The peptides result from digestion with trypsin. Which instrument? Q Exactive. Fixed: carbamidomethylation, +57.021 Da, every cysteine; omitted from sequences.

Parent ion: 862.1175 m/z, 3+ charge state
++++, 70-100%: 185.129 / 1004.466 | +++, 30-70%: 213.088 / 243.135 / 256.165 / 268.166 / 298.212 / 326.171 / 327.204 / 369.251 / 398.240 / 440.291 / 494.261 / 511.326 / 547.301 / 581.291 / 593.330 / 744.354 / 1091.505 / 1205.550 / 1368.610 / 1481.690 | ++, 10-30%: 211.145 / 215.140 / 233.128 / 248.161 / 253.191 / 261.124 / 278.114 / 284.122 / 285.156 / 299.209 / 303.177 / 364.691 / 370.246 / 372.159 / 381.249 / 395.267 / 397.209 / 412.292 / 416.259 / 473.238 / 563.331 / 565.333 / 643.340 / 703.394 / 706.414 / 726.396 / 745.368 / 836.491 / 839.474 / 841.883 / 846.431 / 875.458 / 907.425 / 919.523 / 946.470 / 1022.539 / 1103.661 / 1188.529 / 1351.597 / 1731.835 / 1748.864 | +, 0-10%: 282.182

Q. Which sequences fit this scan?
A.
* AILAAAPDLPAVIYNSPYYGFETK - firm

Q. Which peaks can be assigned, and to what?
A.
185.129 → b2
1004.466 → y8
298.212 → b3
327.204 → int(LAAA)
1368.610 → y11
1205.550 → y10
1091.505 → y9
369.251 → b4
256.165 → int(LAA)
593.330 → int(PDLPAV)
744.354 → y6
326.171 → int(PDL)
511.326 → b6
213.088 → int(PD)
581.291 → y5
1481.690 → y12
440.291 → b5
494.261 → int(PDLPA)
268.166 → int(PAV)
836.491 → b9
381.249 → int(LPAV)
1748.864 → y15
248.161 → y2
278.114 → int(YN)
211.145 → int(LP)
412.292 → a5
1351.597 → y11-NH3
907.425 → y7
1103.661 → b12
1731.835 → y15-NH3
397.209 → int(APDL)
261.124 → int(PY)
1188.529 → y10-NH3
284.122 → int(APD)
233.128 → int(PY-CO)
282.182 → int(LPA)